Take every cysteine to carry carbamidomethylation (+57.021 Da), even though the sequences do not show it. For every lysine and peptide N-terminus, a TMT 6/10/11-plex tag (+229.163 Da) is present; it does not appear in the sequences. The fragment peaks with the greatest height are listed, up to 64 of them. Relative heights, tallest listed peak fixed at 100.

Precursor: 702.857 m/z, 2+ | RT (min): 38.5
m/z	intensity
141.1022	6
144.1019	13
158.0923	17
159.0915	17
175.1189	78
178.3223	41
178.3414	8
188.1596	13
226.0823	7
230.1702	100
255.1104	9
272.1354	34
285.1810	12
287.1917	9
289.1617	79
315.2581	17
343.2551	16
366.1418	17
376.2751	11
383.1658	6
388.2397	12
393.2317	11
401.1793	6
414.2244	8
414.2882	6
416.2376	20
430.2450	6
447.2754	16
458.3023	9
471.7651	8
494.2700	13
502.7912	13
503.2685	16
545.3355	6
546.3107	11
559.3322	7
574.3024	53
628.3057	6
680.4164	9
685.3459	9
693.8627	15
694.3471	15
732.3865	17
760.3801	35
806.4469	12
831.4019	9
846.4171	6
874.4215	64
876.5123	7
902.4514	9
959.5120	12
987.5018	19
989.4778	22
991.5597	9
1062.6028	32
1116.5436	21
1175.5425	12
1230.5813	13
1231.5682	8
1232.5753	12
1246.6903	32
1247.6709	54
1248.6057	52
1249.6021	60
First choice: GESAWNLENR (prob. 0.99)
PTMs: only the fixed ones; Elemental formula: C57[13C]4H94N17[15N]O20; Calculated mass: 1403.6996 Da; Bond coverage: 9 of 9; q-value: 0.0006; Species: Homo sapiens; Residues the ladder does not order: none
Peak labels: 158.0923: y1-NH3, 159.0915: immonium W, 175.1189: y1, 230.1702: cleaved tag, 272.1354: y2-NH3, 287.1917: b1, 289.1617: y2, 388.2397: a2, 401.1793: y3-NH3, 416.2376: b2, 503.2685: b3, 546.3107: a4, 574.3024: b4, 628.3057: y5-NH3, 693.8627: precursor-H2O 2+, 694.3471: precursor-NH3 2+, 732.3865: a5, 760.3801: b5, 831.4019: y6, 874.4215: b6, 902.4514: y7, 959.5120: a7, 987.5018: b7, 989.4778: y8, 1116.5436: b8, 1230.5813: b9

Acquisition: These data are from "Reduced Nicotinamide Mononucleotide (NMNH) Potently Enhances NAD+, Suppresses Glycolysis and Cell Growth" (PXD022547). Organism(s): Homo sapiens. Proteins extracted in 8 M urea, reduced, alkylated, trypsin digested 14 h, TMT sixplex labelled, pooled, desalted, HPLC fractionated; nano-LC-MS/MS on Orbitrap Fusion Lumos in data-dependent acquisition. Sample details: material: cultured cells. The protein sample was treated with trypsin for digestion. Mass spectrometer Orbitrap Fusion Lumos, fragmentation HCD.